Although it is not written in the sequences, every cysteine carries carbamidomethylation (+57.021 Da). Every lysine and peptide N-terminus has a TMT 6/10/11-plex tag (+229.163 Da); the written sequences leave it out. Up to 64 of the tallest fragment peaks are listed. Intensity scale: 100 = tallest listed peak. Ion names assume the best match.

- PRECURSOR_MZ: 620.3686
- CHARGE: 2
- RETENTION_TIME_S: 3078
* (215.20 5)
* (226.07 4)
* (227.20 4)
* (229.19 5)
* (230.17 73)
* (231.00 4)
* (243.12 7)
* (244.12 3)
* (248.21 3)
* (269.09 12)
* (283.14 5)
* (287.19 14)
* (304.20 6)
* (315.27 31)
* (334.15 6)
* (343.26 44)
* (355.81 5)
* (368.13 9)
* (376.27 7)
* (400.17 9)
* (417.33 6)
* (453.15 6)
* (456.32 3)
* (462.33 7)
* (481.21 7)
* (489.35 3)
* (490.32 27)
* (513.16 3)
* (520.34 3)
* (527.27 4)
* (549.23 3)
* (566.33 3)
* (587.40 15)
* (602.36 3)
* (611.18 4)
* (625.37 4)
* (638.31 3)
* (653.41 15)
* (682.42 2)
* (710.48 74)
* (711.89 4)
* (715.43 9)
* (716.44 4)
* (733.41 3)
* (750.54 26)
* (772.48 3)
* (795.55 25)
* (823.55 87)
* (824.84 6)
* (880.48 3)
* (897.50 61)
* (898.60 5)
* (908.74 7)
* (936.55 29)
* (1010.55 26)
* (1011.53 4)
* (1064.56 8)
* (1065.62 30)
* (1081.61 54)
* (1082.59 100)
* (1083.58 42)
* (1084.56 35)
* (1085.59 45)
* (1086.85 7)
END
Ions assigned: y2 +ER 304.20 | y3 +I 417.33 | y5 +GL 587.40 | y6 +Y 750.54 | y7 +F 897.50 | b1 +L 343.26 | b2 +F 490.32 | b3 +Y 653.41 | b4 +G 710.48 | b5 +L 823.55 | b6 +I 936.55 | b7 +E 1065.62 | y2-NH3 287.19 | y3-NH3 400.17 | y6-NH3 733.41 | y7-NH3 880.48 | a1 315.27 | a2 462.33 | a3 625.37 | a4 682.42 | a5 795.55 | y7 isotope 898.60
Possible identities:
* LFYGLIER	secure
Chemical formula: C57[13C]4H95N12[15N]O14; Monoisotopic mass: 1238.7226 Da; Precursor error: +0.0 ppm; Bond coverage: 7 of 7; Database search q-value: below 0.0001; Measured neutral mass: 1238.723 Da

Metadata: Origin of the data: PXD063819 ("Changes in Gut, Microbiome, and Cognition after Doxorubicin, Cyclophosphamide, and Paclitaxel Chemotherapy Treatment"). The sample under study is from Mus musculus. The digest was prepared with trypsin. Instrument: Orbitrap Eclipse. The fragment scans are low resolution (about ±0.5 m/z).